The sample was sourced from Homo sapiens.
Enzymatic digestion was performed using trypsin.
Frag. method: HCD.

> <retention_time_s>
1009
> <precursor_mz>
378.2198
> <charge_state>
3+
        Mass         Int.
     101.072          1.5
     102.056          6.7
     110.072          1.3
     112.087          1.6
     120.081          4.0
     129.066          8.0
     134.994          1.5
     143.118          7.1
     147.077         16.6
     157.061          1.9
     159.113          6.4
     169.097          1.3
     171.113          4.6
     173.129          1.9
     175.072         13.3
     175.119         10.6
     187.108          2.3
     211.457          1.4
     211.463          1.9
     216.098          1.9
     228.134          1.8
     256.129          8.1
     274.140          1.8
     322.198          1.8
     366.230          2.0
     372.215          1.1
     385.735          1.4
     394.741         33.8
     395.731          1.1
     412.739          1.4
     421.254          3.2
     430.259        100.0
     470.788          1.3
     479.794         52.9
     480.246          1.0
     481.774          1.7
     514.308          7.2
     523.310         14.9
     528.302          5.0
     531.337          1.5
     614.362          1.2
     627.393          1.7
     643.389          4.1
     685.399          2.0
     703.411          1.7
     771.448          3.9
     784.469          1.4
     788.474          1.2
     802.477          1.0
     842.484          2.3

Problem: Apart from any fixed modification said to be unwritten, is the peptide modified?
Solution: Modifications to report: none.

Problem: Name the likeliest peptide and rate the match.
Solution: SSVAGSLSLRR (firm, 99%)

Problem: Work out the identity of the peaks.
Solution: 101.072 -> int. AG-CO | 112.087 -> imm. R-NH3 | 129.066 -> int. AG | 143.118 -> int. VA-CO | 147.077 -> a2 | 157.061 -> b2-H2O | 159.113 -> int. SV-CO | 169.097 -> int. SV-H2O | 171.113 -> int. VA | 175.072 -> b2 | 175.119 -> y1 | 187.108 -> int. SV | 216.098 -> int. AGS | 228.134 -> int. VAG | 256.129 -> b3-H2O | 274.140 -> b3 | 366.230 -> y6++ | 372.215 -> precursor-H2O+++ | 385.735 -> y7-H2O++ | 394.741 -> y7++ | 421.254 -> y8-H2O++ | 430.259 -> y8++ | 470.788 -> y9-H2O++ | 479.794 -> y9++ | 514.308 -> y4-NH3 | 523.310 -> y10++ | 531.337 -> y4 | 627.393 -> y5-NH3 | 771.448 -> y7-NH3 | 788.474 -> y7 | 842.484 -> y8-NH3

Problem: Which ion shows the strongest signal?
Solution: The peak at m/z 430.259 is the ion y8++, which here means the last 8 residues (AGSLSLRR), charge 2+.

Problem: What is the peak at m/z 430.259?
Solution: m/z 430.259 is assigned as y8++, that is, the last 8 residues (AGSLSLRR), charge 2+.

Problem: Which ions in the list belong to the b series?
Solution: b2 and b3.